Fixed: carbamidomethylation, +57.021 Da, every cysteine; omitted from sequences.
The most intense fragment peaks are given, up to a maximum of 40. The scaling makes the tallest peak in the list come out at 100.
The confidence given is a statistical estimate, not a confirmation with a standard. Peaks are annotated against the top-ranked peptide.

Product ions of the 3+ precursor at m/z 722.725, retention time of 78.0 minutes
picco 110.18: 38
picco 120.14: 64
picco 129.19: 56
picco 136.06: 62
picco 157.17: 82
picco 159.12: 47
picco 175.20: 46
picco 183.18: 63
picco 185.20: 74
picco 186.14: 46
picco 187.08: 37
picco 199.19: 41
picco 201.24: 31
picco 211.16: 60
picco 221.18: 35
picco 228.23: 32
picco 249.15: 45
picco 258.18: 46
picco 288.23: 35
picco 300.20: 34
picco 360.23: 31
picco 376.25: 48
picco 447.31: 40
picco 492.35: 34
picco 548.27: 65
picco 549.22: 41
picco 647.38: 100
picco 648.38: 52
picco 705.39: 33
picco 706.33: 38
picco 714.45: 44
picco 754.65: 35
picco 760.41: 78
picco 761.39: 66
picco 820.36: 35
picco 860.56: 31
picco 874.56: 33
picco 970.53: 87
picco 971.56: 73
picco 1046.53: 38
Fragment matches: 175.20 [y1] | 376.25 [y3] | 548.27 [y5] | 647.38 [y6] | 760.41 [y7] | 970.53 [y9] | 249.15 [b2] | 157.17 [y1-H2O] | 221.18 [a2] | 110.18 [imm H] | 120.14 [imm F] | 648.38 [y6 isotope]
Top hit: FTLLNAHSAIQPLIVGDNSR (good, 90%)
Elemental formula: C96H156N28O29 | Theoretical neutral mass: 2165.1593 Da | Intensity explained: 38% | Cleavages seen: 7 of 19 | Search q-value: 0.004 | Neutral mass: 2165.153 Da | Order not shown by the fragments: F1-T2, L3-Q11, P12-L13, G16-D17, N18-S19

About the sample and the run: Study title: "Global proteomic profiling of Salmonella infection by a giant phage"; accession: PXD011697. Sample conditions: organism: Salmonella enterica serovar Typhimurium; material: cells; medium: M9CA medium with glucose. Digestion of the proteins employed trypsin. Tandem mass spectra were obtained on Orbitrap Fusion Lumos. The fragment scans are low resolution (about ±0.5 m/z).